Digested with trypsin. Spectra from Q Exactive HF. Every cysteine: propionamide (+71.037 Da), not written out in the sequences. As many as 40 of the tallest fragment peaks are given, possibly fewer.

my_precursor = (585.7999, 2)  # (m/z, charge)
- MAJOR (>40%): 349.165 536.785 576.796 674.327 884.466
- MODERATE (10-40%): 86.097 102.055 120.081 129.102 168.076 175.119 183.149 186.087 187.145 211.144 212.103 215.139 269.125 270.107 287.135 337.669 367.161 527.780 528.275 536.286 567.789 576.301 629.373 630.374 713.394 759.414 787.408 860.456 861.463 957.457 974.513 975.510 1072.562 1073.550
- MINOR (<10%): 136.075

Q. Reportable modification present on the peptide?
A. No.

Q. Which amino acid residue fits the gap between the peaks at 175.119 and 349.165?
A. With a residue mass of 174.046, cysteine (C) with propionamide matches the gap of 174.046.

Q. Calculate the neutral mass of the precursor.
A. (m/z − 1.00728) × 2 = 1169.585 Da.

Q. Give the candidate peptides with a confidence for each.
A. QGTPLPIDCR, 99%

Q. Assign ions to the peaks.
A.
86.097 → immonium L/I
168.076 → b2-H2O
175.119 → y1
183.149 → internal PL-CO
186.087 → b2
211.144 → internal PL
269.125 → b3-H2O
270.107 → b3-NH3
287.135 → b3
337.669 → y5^2
349.165 → y2
367.161 → b4-NH3
576.796 → precursor-H2O^2
674.327 → y5
787.408 → y6
884.466 → y7

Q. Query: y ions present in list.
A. y1, y2, y5, y6 and y7.

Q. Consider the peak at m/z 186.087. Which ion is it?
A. The m/z 186.087 peak is b2, meaning the first 2 residues (QG), charge 1+.

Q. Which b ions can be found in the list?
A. b2 and b3.

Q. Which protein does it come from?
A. Complement component C9 (C9, Q3MHN2), residues 33 to 42.